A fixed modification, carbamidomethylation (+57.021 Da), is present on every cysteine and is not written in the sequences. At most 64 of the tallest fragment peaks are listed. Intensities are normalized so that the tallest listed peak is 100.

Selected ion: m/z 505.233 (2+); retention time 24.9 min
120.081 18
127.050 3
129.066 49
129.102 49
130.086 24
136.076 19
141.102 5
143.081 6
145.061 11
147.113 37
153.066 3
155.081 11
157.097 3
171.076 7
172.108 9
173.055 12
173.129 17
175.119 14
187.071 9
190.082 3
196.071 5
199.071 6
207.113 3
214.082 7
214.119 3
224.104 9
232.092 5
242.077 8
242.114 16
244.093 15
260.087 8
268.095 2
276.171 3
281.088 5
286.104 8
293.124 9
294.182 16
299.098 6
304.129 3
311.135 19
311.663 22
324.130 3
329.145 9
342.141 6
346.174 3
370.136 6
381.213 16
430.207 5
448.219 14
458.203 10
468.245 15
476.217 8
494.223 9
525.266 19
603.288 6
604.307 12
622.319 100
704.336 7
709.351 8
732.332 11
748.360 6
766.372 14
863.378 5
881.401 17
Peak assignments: {"147.11": "y1 +K", "294.18": "y2 +F", "381.21": "y3 +S", "468.25": "y4 +S", "525.27": "y5 +G", "622.32": "y6 +P", "311.66": "y6++", "709.35": "y7 +S", "766.37": "y8 +G", "881.40": "y9 +D", "129.07": "b2 +GA", "244.09": "b3 +D", "129.10": "y1-H2O", "130.09": "y1-NH3", "276.17": "y2-H2O", "604.31": "y6-H2O", "346.17": "y7-H2O++", "748.36": "y8-H2O", "370.14": "b5-H2O", "127.05": "GS-H2O internal", "145.06": "GS internal", "155.08": "PG internal", "173.06": "DG internal", "187.07": "AD internal", "214.08": "GSS-H2O internal", "224.10": "GSP-H2O internal", "232.09": "GSS internal", "242.08": "DGS-H2O internal", "242.11": "GSP internal", "260.09": "DGS internal", "329.15": "SPGS internal", "476.22": "PGSSF internal", "120.08": "immonium F"}
Proposed sequence: GADGSPGSSFK
Probability correct: 99%
Calculated mass: 1008.4512 Da
Intensity explained: 71%
Bond coverage: 9 of 10
Species: Treponema denticola
Observed mass: 1008.451 Da

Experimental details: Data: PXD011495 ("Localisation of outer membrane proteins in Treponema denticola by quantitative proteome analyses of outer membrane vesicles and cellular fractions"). The biological source of the sample is Treponema denticola ATCC 35405. Sample conditions: strain: ATCC 35405. The peptides result from digestion with trypsin. The experiment used Q Exactive as its mass spectrometer.